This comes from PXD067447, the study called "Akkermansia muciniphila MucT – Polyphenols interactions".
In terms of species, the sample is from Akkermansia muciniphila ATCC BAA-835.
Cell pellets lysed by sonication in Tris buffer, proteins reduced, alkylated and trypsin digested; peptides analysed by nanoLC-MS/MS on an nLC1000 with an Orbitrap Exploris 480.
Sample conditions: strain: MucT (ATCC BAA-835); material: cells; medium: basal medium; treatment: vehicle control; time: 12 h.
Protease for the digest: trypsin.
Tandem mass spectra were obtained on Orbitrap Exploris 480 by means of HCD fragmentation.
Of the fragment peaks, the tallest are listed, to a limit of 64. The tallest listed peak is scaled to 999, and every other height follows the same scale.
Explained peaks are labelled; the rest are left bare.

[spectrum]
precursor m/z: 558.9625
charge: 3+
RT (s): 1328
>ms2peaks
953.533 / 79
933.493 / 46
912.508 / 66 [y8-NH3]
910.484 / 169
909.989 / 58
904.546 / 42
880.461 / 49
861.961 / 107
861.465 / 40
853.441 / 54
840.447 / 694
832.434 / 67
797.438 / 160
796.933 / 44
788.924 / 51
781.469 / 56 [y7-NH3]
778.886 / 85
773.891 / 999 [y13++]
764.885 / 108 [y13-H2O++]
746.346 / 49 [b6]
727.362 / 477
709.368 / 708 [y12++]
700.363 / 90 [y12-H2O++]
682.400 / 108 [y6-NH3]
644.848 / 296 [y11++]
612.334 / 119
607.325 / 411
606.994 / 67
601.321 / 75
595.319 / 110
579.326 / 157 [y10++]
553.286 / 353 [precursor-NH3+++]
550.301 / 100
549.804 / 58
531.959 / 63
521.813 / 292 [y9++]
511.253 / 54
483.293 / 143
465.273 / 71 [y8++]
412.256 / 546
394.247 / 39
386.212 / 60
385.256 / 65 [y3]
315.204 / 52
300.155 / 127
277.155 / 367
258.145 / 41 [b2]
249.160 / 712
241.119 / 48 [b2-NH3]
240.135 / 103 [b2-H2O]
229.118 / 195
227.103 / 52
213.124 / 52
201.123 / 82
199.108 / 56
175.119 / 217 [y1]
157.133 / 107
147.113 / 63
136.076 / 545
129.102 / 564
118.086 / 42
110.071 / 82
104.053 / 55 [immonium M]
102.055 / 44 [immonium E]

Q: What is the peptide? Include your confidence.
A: KEEMDIMVTGRPIR
Reliability: secure, 99%
Not ruled out: none
Another precursor seems to contribute: YLIDEAPPAK/2 at m/z 558.80, with 147.113 y1; 277.155 b2; 315.204 y3; 412.256 y4; 483.293 y5; 612.334 y6; 727.362 y7; 840.447 y8; 953.533 y9